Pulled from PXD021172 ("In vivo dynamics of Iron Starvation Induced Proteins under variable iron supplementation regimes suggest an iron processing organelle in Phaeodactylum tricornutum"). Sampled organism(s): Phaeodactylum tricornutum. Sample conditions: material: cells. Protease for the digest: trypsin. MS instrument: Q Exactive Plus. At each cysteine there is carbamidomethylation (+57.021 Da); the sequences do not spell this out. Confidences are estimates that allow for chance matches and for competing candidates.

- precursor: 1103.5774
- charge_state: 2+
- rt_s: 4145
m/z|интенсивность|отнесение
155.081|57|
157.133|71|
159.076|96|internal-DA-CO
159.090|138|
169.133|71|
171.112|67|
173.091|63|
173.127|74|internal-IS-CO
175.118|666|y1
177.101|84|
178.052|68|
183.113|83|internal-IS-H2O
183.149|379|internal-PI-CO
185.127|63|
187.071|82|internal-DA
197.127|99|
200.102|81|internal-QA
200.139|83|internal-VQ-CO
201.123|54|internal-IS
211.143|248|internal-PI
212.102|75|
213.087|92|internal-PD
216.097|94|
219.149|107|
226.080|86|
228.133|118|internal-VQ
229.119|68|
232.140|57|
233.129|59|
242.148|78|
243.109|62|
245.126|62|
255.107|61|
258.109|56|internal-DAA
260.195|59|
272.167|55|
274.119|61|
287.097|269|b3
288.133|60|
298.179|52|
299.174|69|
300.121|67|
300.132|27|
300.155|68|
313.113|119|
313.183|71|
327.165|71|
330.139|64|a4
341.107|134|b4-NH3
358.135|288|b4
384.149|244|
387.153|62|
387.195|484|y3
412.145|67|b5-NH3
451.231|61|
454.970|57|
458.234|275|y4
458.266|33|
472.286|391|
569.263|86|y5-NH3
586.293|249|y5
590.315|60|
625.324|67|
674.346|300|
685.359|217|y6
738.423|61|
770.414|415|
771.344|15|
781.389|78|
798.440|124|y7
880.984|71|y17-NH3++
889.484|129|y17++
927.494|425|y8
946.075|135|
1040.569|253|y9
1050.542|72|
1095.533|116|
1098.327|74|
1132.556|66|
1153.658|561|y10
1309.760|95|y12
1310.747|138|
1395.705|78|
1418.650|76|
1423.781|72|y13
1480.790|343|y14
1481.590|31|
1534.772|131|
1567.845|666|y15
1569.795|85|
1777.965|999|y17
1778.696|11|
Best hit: GNDAAPISGNGVLIELVQAPDR
Confidence in the match: secure
Modified residues: none
Molecular formula: C94H156N28O33
Precursor error: +0.6 ppm
Share of listed intensity explained: 60%
Bond coverage: 16 of 21
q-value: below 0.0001
Protein's organism: Phaeodactylum tricornutum
Residues whose order the peaks leave open: G1-D3, P6-I7, G11-V12, P20-D21